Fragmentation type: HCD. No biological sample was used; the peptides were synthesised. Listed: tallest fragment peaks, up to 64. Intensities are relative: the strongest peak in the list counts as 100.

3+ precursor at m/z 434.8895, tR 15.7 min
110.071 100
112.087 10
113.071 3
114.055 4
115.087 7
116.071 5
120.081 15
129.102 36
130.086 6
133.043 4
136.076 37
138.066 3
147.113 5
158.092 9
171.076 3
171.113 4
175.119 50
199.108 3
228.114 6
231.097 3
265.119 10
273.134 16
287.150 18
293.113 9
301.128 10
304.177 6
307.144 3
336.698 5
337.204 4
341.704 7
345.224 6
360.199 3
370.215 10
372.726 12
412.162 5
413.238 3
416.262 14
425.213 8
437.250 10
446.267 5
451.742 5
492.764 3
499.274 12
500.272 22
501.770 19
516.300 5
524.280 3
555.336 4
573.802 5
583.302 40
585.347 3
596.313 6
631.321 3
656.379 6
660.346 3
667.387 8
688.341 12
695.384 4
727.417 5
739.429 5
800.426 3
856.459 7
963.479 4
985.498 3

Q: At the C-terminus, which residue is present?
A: Arginine [R].

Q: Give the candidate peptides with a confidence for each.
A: HYEEATRAGIR (firm)

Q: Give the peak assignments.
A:
- 110.071: imm H
- 175.119: y1
- 583.302: y10++
- 136.076: imm Y
- 501.770: y9++
- 273.134: a2
- 416.262: y4
- 372.726: y7++
- 437.250: y8++
- 265.119: int(YE-CO)
- 301.128: b2
- 112.087: imm R-NH3
- 293.113: int(YE)
- 158.092: y1-NH3
- 856.459: y8-NH3
- 345.224: y3
- 656.379: y6-NH3
- 727.417: y7-NH3
- 412.162: b3-H2O
- 337.204: y6++
- 555.336: y5-NH3
- 171.113: int(GI)
- 492.764: y9-H2O++
- 985.498: y9-NH3